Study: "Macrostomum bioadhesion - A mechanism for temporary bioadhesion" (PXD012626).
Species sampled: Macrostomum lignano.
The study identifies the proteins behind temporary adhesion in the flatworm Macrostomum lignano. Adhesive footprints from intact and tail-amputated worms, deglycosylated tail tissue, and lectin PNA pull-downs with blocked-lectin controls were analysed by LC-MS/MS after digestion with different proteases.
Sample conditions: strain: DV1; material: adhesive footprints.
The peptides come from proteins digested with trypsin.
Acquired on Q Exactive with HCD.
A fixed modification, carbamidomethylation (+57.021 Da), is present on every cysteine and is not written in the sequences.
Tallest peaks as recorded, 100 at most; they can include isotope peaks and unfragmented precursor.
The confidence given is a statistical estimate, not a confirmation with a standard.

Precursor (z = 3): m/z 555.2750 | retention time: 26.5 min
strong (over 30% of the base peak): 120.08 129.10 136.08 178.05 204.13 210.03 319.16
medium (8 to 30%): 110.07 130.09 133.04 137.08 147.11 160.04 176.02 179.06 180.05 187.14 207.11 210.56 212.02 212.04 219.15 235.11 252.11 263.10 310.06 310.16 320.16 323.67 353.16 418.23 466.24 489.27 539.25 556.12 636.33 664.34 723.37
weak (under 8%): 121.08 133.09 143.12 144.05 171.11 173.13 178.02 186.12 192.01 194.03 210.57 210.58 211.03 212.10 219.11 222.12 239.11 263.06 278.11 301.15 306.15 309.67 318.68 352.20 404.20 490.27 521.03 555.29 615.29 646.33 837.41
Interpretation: ITHNPTYNSFAVN[Deamidated]GK, probability 99%
Modifications: deamidation on N13
Chemical formula: C74H110N20O24
Monoisotopic mass: 1662.8002 Da
Explained intensity: 61%
Protein: Fibrinogen C-terminal domain-containing protein (A0A1I8J3T0)
Protein positions: 356-370
Measured neutral mass: 1662.803 Da
Fragment ions:
147.11: y1
204.13: y2
319.16: y3
418.23: y4
489.27: y5
636.33: y6
723.37: y7
837.41: y8
352.20: b3
466.24: b4
664.34: b6
129.10: y1-H2O
130.09: y1-NH3
186.12: y2-H2O
301.15: y3-H2O
646.33: b6-H2O
323.67: b6-H2O²⁺
615.29: b11-NH3²⁺
187.14: a2
143.12: int(AV-CO)
171.11: int(AV)
207.11: int(SF-CO)
212.10: int(NP)
219.11: int(FA)
235.11: int(SF)
239.11: int(TH)
252.11: int(HN)
278.11: int(YN)
306.15: int(SFA)
353.16: int(THN)
110.07: Imm-H
120.08: Imm-F
136.08: Imm-Y
121.08: Imm-F iso1
137.08: Imm-Y iso1
320.16: y3 iso1
490.27: y5 iso1